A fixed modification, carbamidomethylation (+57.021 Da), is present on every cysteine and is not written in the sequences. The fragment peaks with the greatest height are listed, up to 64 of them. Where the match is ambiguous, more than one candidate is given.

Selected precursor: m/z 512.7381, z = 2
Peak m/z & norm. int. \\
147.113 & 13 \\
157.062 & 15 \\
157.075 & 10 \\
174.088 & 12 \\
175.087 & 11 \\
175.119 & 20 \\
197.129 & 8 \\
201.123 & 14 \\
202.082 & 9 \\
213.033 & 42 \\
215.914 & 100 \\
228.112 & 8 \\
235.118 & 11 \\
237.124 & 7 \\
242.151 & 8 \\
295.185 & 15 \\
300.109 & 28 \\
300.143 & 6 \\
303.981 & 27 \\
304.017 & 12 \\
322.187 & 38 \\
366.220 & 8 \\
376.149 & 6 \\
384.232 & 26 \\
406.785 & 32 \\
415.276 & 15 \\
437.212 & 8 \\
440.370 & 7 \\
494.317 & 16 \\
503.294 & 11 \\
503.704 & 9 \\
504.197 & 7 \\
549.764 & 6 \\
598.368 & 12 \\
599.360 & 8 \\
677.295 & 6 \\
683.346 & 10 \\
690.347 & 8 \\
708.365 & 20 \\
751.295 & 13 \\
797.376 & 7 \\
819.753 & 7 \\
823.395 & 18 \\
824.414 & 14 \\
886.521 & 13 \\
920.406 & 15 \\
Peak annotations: y1 175.12; y2 322.19; y3 437.21; y6 708.37; y7 823.40; b2 202.08; a2 174.09
Best candidate: NSDGTIDFR
Confidence: 0.99
Mods: none
Monoisotopic mass: 1023.4621 Da
Mass error: -0.5 ppm
Taxon: Danio rerio

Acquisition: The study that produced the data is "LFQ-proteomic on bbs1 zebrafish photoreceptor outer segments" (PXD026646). The biological source of the sample is Danio rerio. Sample details: material: photoreceptor outer segments (retina); genotype: bbs1 knockout; time: adult, 5 months; extract: sucrose gradient enriched outer segments. Proteins were proteolysed with trypsin. The peptide ions were fragmented by HCD; the mass spectrometer was Q Exactive HF.